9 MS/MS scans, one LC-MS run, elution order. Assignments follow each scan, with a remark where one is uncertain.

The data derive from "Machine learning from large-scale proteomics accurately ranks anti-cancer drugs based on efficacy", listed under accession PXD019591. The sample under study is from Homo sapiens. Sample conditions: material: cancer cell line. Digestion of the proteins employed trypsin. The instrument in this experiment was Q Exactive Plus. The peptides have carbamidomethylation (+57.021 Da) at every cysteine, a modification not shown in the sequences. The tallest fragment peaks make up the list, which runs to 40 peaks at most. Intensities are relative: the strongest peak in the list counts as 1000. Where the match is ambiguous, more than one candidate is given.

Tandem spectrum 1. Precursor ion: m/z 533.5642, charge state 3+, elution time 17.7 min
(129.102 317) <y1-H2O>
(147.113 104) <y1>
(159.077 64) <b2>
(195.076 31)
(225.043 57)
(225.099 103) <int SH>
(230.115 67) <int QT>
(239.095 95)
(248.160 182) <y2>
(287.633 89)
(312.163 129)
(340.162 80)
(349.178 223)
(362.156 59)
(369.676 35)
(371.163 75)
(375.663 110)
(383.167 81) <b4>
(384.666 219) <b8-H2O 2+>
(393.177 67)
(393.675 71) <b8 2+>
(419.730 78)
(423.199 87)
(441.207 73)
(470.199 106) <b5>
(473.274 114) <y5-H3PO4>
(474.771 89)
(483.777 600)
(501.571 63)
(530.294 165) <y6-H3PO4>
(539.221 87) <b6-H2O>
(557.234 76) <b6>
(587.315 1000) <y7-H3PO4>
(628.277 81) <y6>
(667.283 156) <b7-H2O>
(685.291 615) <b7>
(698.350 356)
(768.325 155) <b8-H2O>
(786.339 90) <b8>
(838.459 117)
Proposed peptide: ASSHSSQTQGGGS[Phospho]VTK
ID confidence: fairly high
Precursor mass error: -1.6 ppm | Cleavages seen: 9 of 15 | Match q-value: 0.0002 | Protein match: Prelamin-A/C (LMNA, P02545)

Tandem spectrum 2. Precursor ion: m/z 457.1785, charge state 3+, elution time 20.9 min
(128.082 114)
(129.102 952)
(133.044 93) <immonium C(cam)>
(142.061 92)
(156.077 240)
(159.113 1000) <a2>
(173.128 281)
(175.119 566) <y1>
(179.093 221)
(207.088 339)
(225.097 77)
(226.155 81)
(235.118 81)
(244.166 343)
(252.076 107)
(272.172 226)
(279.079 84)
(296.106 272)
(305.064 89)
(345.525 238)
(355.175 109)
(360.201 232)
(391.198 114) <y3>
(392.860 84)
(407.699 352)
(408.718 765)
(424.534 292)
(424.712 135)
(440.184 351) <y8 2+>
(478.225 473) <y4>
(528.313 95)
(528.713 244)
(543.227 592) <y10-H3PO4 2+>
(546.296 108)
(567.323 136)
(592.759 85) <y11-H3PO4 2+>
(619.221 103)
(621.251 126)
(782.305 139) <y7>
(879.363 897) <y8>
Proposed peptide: SVS[Phospho]HPGSCSSER
ID confidence: fairly high
Precursor mass error: +0.5 ppm | Cleavages seen: 5 of 11 | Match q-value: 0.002 | Protein match: Pleckstrin homology domain-containing family A member 3 (PLEKHA3, Q9HB20)

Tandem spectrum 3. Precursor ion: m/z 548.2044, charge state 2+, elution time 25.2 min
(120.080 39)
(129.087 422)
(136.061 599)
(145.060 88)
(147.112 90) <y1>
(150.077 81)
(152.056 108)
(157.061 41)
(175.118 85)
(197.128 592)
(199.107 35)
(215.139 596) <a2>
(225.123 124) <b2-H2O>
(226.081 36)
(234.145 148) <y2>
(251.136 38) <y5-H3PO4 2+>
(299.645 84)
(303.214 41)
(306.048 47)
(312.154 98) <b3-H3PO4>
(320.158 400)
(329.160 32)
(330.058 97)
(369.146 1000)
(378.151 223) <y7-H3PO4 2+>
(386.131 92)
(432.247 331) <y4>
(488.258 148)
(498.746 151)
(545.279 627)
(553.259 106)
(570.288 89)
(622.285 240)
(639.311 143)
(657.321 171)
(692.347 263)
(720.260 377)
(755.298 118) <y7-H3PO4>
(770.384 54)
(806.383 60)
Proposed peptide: EIS[Phospho]SS[Phospho]PTSK
ID confidence: medium
Competing matches: EISS[Phospho]S[Phospho]PTSK (very low); EIS[Phospho]S[Phospho]SPTSK (very low)
Protein match: Serine/arginine repetitive matrix protein 2 (SRRM2, Q9UQ35)

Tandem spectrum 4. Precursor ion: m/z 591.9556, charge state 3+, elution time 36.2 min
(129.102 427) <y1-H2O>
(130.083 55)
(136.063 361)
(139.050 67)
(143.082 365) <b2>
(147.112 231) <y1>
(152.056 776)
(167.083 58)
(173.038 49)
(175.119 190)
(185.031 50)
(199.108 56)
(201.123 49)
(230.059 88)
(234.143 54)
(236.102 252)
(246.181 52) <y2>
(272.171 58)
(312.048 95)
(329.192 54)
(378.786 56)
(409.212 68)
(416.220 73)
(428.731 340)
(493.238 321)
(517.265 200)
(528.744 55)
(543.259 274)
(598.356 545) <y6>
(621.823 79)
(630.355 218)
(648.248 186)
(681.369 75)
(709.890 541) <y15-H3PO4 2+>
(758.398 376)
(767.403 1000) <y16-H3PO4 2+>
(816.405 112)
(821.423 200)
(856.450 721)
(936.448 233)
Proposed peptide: AADGGERPLAAS[Phospho]PPGTVK
ID confidence: fairly high
Precursor mass error: -0.5 ppm | Cleavages seen: 4 of 17 | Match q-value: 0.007 | Protein match: Protein Wiz (WIZ, O95785)

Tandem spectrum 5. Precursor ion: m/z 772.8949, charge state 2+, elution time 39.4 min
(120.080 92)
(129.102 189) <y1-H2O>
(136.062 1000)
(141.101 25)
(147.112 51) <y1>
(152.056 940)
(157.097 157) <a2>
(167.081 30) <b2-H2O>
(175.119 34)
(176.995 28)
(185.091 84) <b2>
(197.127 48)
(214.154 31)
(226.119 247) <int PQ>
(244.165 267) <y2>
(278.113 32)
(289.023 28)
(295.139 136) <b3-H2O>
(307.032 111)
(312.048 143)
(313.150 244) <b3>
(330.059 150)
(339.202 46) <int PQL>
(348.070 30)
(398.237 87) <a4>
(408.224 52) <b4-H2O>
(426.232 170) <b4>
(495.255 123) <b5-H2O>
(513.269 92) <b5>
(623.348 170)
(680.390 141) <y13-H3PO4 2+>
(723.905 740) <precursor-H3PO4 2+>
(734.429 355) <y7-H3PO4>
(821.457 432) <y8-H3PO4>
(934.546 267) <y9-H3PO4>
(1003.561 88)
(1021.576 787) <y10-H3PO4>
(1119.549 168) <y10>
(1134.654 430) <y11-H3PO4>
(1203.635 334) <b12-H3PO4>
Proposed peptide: SPQLSLSPRPAS[Phospho]PK
ID confidence: fairly high
Precursor mass error: -0.5 ppm | Cleavages seen: 6 of 13 | Protein match: Protein Wiz (WIZ, O95785)

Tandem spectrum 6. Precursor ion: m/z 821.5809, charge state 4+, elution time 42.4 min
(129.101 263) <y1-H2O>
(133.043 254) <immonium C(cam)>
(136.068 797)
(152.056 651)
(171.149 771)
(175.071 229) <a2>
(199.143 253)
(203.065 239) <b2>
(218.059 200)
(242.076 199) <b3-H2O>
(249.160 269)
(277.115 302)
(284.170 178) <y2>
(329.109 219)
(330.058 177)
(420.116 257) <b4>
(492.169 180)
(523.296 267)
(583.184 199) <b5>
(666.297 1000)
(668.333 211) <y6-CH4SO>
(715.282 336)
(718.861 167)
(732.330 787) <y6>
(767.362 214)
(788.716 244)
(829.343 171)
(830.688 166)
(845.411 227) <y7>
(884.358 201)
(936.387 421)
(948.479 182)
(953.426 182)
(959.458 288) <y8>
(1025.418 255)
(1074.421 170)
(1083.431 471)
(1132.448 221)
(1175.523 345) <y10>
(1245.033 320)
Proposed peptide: DSGCYISS[Phospho]GNSDNGKEDLESENLSDM[Oxidation]VHK
ID confidence: very low
Competing matches: DSGCYIS[Phospho]SGNSDNGKEDLESENLSDM[Oxidation]VHK (very low); DSGCYISSGNS[Phospho]DNGKEDLESENLSDM[Oxidation]VHK (very low)
Protein match: SAM domain-containing protein SAMSN-1 (SAMSN1, Q9NSI8)

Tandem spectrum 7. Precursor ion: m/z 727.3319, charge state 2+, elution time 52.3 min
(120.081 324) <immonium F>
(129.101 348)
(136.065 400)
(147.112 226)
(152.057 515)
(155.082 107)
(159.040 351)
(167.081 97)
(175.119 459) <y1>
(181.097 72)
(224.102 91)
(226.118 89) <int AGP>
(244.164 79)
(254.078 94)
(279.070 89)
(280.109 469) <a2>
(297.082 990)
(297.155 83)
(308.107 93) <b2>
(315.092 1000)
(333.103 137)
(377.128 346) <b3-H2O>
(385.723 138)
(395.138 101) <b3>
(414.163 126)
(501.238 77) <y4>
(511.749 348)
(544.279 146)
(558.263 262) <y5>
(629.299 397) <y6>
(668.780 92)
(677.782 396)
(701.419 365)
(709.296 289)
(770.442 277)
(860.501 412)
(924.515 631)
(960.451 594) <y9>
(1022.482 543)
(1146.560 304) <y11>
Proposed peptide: CFSVSMLAGPNDR
ID confidence: high
Precursor mass error: +0.2 ppm | Cleavages seen: 7 of 12 | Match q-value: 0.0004 | Protein match: Ubiquitin recognition factor in ER-associated degradation protein 1 (UFD1, Q92890)

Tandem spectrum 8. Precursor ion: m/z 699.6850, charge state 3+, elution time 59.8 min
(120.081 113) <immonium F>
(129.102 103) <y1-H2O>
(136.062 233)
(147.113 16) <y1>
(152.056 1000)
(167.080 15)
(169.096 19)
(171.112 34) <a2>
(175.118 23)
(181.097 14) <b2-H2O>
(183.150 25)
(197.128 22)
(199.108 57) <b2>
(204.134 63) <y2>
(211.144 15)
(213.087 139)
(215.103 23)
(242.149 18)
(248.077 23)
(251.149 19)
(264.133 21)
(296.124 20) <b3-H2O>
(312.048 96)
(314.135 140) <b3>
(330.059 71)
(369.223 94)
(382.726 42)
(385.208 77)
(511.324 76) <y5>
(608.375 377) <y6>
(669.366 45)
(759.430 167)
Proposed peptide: TPDVFSSS[Phospho]PLHLQPPPLGK
ID confidence: low
Competing matches: TPDVFSS[Phospho]SPLHLQPPPLGK (very low); TPDVFS[Phospho]SSPLHLQPPPLGK (very low)
Protein match: Son of sevenless homolog 1 (SOS1, Q07889)

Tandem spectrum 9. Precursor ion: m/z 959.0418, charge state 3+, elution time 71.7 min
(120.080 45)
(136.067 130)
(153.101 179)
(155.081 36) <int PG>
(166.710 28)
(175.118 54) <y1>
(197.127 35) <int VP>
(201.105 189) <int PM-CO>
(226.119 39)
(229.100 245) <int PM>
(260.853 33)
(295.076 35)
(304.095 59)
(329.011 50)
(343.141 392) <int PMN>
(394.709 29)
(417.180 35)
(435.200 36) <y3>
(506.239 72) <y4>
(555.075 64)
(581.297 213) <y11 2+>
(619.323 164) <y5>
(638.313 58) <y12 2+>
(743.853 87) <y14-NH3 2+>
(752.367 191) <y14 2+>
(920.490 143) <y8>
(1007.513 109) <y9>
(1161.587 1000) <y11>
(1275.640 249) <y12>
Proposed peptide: SDS[Phospho]TNS[Phospho]EDNYVPMNPGSSTLLAMER
ID confidence: very low
Competing matches: S[Phospho]DSTNS[Phospho]EDNYVPMNPGSSTLLAMER (very low); S[Phospho]DS[Phospho]TNSEDNYVPMNPGSSTLLAMER (very low); SDS[Phospho]TNSEDNY[Phospho]VPMNPGSSTLLAMER (very low)